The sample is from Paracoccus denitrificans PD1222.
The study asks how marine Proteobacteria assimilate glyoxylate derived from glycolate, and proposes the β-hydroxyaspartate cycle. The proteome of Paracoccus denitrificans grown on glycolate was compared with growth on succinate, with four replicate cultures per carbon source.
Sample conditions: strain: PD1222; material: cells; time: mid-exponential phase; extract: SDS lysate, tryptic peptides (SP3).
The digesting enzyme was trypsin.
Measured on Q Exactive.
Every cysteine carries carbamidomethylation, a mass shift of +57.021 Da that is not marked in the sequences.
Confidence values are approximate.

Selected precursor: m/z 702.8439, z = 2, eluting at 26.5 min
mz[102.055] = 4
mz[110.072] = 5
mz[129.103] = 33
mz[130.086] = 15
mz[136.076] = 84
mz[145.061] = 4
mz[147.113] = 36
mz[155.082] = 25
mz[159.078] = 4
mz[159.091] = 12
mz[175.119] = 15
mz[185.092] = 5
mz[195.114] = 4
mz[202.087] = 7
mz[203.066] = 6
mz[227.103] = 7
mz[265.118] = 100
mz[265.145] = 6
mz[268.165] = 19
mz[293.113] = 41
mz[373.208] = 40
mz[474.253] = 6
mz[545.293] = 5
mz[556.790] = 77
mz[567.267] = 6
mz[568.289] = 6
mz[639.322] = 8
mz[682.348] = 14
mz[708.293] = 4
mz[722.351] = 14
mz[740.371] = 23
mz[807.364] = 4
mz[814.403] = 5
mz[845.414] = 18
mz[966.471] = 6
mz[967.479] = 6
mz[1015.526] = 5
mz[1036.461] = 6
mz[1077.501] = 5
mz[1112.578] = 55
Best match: YEPGLYHATPEK (99%)
Modified residues: none; Calculated mass: 1403.6721 Da; Mass error: +0.8 ppm; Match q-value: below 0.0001; Source protein: Putative phosphohistidine phosphatase, SixA (Pden_0881, A1B0E8); Protein positions: 84-95; Stretches of unproven order: Y1-E2, G4-L5, P10-E11
Interpreted peaks:
* 147.113 = y1 +K
* 373.208 = y3 +PE
* 474.253 = y4 +T
* 545.293 = y5 +A
* 682.348 = y6 +H
* 845.414 = y7 +Y
* 1015.526 = y9 +GL
* 1112.578 = y10 +P
* 556.790 = y10++
* 293.113 = b2 +YE
* 129.103 = y1-H2O
* 130.086 = y1-NH3
* 265.118 = a2
* 155.082 = PG internal
* 227.103 = EP internal
* 268.165 = PGL internal
* 568.289 = PGLYH internal
* 639.322 = PGLYHA internal
* 102.055 = Imm-E
* 110.072 = Imm-H
* 136.076 = Imm-Y